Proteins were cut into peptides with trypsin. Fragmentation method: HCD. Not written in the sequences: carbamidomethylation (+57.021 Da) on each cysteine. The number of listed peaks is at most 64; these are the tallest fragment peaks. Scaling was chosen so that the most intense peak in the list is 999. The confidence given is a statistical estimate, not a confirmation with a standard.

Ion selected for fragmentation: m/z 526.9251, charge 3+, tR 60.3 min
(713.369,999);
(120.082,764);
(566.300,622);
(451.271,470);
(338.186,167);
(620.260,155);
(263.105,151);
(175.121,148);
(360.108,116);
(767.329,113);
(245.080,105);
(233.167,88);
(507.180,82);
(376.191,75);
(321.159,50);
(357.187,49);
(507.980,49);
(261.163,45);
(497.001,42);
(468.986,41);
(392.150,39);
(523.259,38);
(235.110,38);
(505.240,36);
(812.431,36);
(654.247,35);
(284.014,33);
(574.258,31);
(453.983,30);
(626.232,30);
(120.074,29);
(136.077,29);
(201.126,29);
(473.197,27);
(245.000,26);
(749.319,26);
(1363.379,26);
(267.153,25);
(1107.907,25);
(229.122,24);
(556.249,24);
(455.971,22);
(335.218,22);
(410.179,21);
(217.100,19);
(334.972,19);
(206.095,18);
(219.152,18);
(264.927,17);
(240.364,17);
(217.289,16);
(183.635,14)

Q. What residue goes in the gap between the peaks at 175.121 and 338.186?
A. Taking the difference yields 163.065, in agreement with tyrosine (Y), residue mass 163.063.

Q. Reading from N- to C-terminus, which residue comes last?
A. R = arginine.

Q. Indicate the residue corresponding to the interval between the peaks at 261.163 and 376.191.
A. A difference of 115.028 is observed; it matches aspartate (D), residue mass 115.027.

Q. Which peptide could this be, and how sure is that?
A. FLDEDFVFDIYR - 0.99

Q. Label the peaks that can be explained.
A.
mz,ion
175.121,y1 +R
338.186,y2 +Y
451.271,y3 +I
566.300,y4 +D
713.369,y5 +F
357.187,y5 2+
812.431,y6 +V
261.163,b2 +FL
376.191,b3 +D
505.240,b4 +E
620.260,b5 +D
767.329,b6 +F
321.159,y2-NH3
749.319,b6-H2O
233.167,a2
201.126,int(LD-CO)
229.122,int(LD)
235.110,int(DF-CO)
245.080,int(DE)
263.105,int(DF)
360.108,int(DED)
392.150,int(EDF)
507.180,int(DEDF)
120.082,F immonium
136.077,Y immonium

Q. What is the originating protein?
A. Translation initiation factor eIF2 assembly protein (CDC123, O75794), residues 225 to 236.

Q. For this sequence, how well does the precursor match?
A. +8.4 ppm, based on a calculated m/z of 526.9207.